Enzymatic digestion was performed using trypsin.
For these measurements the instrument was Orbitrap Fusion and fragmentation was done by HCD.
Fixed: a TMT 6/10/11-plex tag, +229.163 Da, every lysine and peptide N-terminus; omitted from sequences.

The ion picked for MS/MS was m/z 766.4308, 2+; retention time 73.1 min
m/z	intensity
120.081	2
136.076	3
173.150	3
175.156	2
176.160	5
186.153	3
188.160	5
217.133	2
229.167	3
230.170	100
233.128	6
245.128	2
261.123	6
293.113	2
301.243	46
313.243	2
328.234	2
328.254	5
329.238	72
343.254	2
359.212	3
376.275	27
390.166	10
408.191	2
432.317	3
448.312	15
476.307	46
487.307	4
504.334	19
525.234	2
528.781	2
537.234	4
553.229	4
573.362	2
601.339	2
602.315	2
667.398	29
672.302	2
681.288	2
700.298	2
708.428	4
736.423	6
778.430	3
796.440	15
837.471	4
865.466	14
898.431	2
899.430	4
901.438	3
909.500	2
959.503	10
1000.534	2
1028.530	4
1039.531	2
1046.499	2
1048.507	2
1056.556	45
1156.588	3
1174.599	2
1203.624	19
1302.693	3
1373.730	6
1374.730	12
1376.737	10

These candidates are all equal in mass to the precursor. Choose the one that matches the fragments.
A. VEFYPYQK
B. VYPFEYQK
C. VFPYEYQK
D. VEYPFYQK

It is C, VFPYEYQK. The number of matched b and y ions is 9 for A, 11 for B, 16 for C and 9 for D.

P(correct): 99%
Matched peaks:
tag ion 230.170
b1 329.238
b2 476.307
a1 301.243
y6 1056.556
y3 667.398
y1 376.275
y2 504.334
y7 1203.624
y4 796.440
a2 448.312
b5 865.466
PYE internal 390.166
y5 959.503
PY-CO internal 233.128
b4 736.423
PY internal 261.123
a5 837.471
b6 1028.530
a4 708.428
FPYE internal 537.234
PYEY internal 553.229
y2-NH3 487.307
imm Y 136.076
y4-H2O 778.430
b7 1156.588
FP-CO internal 217.133
y6 2+ 528.781
FP internal 245.128
PYEYQ internal 681.288
a6 1000.534
b3 573.362
YE internal 293.113
y7 2+ 602.315
imm F 120.081
FPY internal 408.191
y6-NH3 1039.531